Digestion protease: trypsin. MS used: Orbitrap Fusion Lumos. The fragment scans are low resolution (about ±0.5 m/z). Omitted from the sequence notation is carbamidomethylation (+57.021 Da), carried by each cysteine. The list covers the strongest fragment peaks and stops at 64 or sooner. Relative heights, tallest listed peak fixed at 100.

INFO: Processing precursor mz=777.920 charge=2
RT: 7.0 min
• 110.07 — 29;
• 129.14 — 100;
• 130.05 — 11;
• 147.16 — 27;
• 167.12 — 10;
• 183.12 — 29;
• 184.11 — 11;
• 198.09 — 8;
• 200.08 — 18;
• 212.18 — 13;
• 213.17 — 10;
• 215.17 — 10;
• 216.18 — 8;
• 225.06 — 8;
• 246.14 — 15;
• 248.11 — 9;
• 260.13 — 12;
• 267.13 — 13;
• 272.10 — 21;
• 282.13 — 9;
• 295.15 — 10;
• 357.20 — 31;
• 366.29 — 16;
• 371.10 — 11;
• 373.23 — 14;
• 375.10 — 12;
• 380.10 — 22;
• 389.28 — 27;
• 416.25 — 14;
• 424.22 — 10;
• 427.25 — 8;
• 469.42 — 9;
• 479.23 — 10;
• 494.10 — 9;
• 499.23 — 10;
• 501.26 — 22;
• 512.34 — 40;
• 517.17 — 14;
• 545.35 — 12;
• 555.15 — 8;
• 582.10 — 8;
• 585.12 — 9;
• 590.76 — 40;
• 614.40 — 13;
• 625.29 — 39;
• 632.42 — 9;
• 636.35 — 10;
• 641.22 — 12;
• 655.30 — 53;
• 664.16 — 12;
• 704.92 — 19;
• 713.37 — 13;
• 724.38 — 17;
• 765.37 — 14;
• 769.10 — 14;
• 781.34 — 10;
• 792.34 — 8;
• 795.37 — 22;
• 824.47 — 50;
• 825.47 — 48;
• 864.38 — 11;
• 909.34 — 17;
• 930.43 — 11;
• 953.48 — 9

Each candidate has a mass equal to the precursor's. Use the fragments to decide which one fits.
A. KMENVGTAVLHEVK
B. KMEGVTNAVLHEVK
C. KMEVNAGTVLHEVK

Best fit: B
Ion matches (b and y): 16 for A, 18 for B and 16 for C.

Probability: 0.99
Peak assignments: 110.07 H immonium | 129.14 y1-H2O | 147.16 y1 | 246.14 y2 | 260.13 b2 | 357.20 y3-H2O | 371.10 b3-H2O | 375.10 y3 | 389.28 b3 | 512.34 y4 | 517.17 a5 | 545.35 b5 | 590.76 b11++ | 625.29 y5 | 655.30 b12++ | 724.38 y6 | 769.10 precursor-H2O++ | 795.37 y7 | 909.34 y8 | 930.43 b9